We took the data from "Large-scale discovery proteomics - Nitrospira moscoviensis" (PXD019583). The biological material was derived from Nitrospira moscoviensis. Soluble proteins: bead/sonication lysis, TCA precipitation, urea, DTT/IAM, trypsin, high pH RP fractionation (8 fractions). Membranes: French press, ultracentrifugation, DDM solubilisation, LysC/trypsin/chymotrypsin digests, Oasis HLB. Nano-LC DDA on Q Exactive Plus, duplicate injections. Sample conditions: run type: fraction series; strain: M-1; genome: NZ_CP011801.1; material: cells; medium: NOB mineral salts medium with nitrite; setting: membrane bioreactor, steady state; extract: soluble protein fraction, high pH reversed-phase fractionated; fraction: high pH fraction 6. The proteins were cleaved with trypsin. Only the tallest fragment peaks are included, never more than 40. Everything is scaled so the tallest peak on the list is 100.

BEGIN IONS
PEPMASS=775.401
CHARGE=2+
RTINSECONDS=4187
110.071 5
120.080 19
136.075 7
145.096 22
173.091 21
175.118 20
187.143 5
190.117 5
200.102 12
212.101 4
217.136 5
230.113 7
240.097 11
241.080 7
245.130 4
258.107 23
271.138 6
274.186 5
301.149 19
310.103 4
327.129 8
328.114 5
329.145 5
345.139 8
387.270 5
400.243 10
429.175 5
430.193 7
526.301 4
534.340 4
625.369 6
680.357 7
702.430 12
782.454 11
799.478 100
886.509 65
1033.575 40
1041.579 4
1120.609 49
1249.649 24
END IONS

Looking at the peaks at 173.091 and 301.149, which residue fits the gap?
Between the peaks lies a gap of 128.058, matching glutamine (Q), for which the residue mass is 128.059.

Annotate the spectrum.
F immonium (120.080), a2+ (145.096), b2+ (173.091), y1+ (175.118), internal-AQ (200.102), internal-QE-CO (230.113), internal-QE-H2O (240.097), internal-QE (258.107), y2+ (274.186), b3+ (301.149), internal-QES-H2O (327.129), internal-AQE (329.145), internal-QES (345.139), y3+ (387.270), y7++ (400.243), b4+ (430.193), internal-PPAFI (526.301), y4+ (534.340), internal-PPAFIV (625.369), y12-H2O++ (680.357), y6+ (702.430), y7-NH3+ (782.454), y7+ (799.478), y8+ (886.509), y9+ (1033.575), y10+ (1120.609), y11+ (1249.649)

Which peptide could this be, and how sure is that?
TAQESFSPPAFIVR
Match confidence: confident

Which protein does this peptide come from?
Dyp-type peroxidase (NITMOv2_0083, A0A0K2G6G9), residues 208 to 221.

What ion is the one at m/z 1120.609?
Ion y10+ is the peak at m/z 1120.609: the last 10 residues (SFSPPAFIVR), charge 1+.

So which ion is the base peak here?
The identity of the m/z 799.478 peak is y7+: the last 7 residues (PPAFIVR), charge 1+.